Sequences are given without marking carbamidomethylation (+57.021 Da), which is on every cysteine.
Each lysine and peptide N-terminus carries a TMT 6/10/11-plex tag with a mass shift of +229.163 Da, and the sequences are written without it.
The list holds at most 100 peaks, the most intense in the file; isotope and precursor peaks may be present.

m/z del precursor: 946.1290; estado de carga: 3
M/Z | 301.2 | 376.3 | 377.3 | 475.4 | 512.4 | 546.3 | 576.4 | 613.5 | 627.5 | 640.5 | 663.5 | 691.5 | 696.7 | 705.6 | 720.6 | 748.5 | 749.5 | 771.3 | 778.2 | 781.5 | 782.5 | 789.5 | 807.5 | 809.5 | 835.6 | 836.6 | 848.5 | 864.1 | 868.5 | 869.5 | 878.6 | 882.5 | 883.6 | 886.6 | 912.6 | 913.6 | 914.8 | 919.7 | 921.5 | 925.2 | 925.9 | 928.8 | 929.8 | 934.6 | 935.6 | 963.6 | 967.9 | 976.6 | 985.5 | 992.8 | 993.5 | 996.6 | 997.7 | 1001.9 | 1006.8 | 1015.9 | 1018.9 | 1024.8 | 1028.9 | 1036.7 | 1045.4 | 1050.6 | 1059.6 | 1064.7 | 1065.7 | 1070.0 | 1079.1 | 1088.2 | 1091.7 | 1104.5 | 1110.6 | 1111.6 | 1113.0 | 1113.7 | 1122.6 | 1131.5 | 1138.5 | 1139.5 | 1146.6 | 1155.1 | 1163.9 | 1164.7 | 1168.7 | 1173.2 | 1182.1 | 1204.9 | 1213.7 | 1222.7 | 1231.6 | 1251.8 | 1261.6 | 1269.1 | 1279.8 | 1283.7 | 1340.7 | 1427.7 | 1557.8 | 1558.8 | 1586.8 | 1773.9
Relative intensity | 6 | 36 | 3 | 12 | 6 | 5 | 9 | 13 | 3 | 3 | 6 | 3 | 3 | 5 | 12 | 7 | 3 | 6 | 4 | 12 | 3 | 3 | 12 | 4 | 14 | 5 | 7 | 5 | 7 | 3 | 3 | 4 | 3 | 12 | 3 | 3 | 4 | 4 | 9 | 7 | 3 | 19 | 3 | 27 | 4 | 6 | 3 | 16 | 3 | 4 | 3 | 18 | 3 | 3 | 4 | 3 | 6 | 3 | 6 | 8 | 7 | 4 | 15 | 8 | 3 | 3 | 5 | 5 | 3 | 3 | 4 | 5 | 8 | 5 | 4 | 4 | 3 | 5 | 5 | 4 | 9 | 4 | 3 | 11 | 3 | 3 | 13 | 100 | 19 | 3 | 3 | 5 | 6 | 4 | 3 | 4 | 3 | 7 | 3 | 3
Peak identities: 376.3 is y1 +K, 475.4 is y2 +V, 576.4 is y3 +T, 663.5 is y4 +S, 720.6 is y5 +G, 807.5 is y6 +S, 1036.7 is y8 +TQ, 1279.8 is y10 +S(fo)Q, 835.6 is y14 2+, 864.1 is y15 2+ +G, 301.2 is b1 +A, 512.4 is b3 +PN, 613.5 is b4 +T, 781.5 is b6 +PA, 868.5 is b7 +S, 996.6 is b9 +GA, 1110.6 is b10 +N, 1557.8 is b15, 789.5 is y6-H2O, 377.3 is y1 M+1, 782.5 is b6 M+1, 869.5 is b7 M+1, 997.7 is b9 M+1
Top hit: APNTPASGANGDGSMS(fo)QTQSGSTVK, 75%; alternatively APNTPASGANGDGS(fo)MSQTQSGSTVK, 5%
Neutral mass: 2835.365 Da

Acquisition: Organism of origin: Homo sapiens. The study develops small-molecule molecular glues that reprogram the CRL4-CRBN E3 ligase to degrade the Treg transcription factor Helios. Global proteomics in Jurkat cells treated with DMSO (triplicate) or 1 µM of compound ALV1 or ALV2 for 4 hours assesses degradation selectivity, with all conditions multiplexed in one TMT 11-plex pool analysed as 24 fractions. Digestion of the proteins employed trypsin. Acquisition details: instrument Orbitrap Fusion Lumos, fragmentation CID. Fragments were measured at unit resolution, so match them within 0.5 m/z.